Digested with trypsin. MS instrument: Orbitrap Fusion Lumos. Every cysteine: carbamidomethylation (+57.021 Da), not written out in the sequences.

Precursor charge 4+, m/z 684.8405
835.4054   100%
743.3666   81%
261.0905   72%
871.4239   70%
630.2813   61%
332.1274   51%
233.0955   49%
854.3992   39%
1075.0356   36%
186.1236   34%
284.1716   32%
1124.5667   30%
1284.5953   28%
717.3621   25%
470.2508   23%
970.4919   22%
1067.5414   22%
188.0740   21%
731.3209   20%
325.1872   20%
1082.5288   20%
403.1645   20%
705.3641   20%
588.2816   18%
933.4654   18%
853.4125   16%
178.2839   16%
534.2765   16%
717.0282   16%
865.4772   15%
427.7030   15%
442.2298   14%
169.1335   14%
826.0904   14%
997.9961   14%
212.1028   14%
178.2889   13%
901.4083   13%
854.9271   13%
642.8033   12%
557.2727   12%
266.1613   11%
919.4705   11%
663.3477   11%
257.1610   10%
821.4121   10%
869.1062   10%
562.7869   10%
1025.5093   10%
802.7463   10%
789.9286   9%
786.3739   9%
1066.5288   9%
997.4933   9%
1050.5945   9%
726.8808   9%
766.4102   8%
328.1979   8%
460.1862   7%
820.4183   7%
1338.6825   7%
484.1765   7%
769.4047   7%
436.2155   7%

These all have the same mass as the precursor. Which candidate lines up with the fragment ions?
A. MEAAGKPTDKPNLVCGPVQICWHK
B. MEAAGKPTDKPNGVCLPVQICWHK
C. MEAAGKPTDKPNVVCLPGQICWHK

Option A. Ion types: b and y; matched: 29 for A, 24 for B and 20 for C.

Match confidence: 99%
Peaks accounted for:
* 186.1236 = internal GK
* 212.1028 = internal PN
* 233.0955 = a2
* 257.1610 = internal AGK
* 261.0905 = b2
* 266.1613 = y2-18
* 284.1716 = y2
* 325.1872 = internal PNL
* 328.1979 = internal AAGK
* 332.1274 = b3
* 403.1645 = b4
* 427.7030 = y6-17^2
* 436.2155 = y6^2
* 442.2298 = internal KPTD
* 460.1862 = b5
* 470.2508 = y3
* 484.1765 = internal CWH
* 534.2765 = y8^2
* 557.2727 = b16^3
* 562.7869 = y9^2
* 588.2816 = b6
* 630.2813 = y4
* 642.8033 = y10^2
* 717.0282 = y18^3
* 717.3621 = y18^3 13C
* 726.8808 = b14^2
* 743.3666 = y5
* 786.3739 = b8
* 826.0904 = y22^3
* 835.4054 = b16^2
* 854.3992 = y6-17
* 869.1062 = y23^3
* 871.4239 = y6
* 901.4083 = b9
* 933.4654 = b18^2
* 970.4919 = y7
* 997.4933 = b19^2
* 997.9961 = b19^2 13C
* 1066.5288 = y18-17^2
* 1067.5414 = y8
* 1075.0356 = y18^2
* 1124.5667 = y9
* 1284.5953 = y10